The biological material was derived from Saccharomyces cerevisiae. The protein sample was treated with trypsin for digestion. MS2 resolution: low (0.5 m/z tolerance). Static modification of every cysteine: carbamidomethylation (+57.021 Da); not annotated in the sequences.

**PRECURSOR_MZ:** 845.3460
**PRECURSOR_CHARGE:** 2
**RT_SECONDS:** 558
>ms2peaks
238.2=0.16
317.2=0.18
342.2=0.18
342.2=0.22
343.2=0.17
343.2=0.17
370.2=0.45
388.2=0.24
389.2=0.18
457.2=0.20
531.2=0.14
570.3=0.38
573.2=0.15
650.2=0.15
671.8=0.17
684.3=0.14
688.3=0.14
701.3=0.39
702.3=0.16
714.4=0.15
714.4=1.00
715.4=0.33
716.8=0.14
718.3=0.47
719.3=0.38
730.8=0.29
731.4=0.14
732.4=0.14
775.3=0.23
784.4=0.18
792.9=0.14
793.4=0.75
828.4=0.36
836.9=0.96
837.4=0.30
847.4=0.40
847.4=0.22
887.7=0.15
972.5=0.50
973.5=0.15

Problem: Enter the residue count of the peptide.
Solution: Residue count: 16.

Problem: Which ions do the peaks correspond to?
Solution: 342.2 (y3 +HVS) | 570.3 (y5 +DI) | 714.4 (y7 +GS) | 972.5 (y9 +EE) | 730.8 (y14 2+) | 317.2 (b3 +NDS) | 388.2 (b4 +A) | 718.3 (b7 +SNE) | 847.4 (b8 +E) | 792.9 (b15 2+) | 370.2 (b4-H2O) | 457.2 (b5-H2O) | 701.3 (b7-NH3) | 702.3 (b7-NH3 13C) | 715.4 (y7 13C) | 973.5 (y9 13C)

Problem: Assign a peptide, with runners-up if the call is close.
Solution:
#1 NDSASNEEEGSDIHVS | 0.99

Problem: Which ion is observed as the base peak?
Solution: Ion y7 is the peak at m/z 714.4: the last 7 residues (GSDIHVS), charge 1+.

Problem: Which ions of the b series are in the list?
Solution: b3, b4, b7, b8 and b15.

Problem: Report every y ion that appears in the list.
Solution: y3, y5, y7, y9 and y14.